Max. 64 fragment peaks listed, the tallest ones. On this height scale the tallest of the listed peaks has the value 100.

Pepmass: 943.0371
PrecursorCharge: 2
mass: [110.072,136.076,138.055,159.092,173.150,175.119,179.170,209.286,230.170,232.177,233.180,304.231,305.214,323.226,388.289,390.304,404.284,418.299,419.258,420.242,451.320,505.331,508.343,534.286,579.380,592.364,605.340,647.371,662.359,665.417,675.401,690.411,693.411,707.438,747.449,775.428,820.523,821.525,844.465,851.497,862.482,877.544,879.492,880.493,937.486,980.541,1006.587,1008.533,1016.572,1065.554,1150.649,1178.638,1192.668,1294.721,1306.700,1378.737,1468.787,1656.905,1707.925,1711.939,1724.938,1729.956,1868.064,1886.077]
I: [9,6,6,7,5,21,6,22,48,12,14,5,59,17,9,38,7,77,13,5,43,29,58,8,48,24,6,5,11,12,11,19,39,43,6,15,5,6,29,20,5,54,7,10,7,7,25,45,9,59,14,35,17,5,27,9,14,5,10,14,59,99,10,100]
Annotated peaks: 451.320 is y1 +K(tmtpro); 508.343 is y2 +G; 579.380 is y3 +A; 707.438 is y4 +Q; 820.523 is y5 +I; 877.544 is y6 +G; 1006.587 is y7 +E; 1192.668 is y8 +W; 418.299 is b1 +(tmtpro)-L; 505.331 is b2 +S; 592.364 is b3 +S; 693.411 is b4 +T; 879.492 is b5 +W; 1008.533 is b6 +E; 1065.554 is b7 +G; 1178.638 is b8 +I; 1306.700 is b9 +Q; 690.411 is y4-NH3; 675.401 is b4-H2O; 390.304 is a1; 665.417 is a4; 851.497 is a5; 980.541 is a6; 1150.649 is a8; 159.092 is immonium W; 305.214 is whole tag
Likeliest peptide: (tmtpro)-LSSTWEGIQAGK(tmtpro)
P(correct): 99%
Modified residues: a TMTpro tag on the N-terminus and a TMTpro tag on K12 | Elemental formula: C72[13C]14H139N17[15N]4O25 | Share of listed intensity explained: 56% | Bonds covered: 11 of 11 | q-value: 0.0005 | Organism: Homo sapiens

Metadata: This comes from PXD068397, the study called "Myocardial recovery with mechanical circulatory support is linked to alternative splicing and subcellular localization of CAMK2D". Derived from Homo sapiens. For digestion, trypsin was used. Measurements were performed with Q Exactive HF-X as the instrument. These are deconvoluted peaks, so an ion of higher charge, the precursor included, can appear at its 1+ m/z.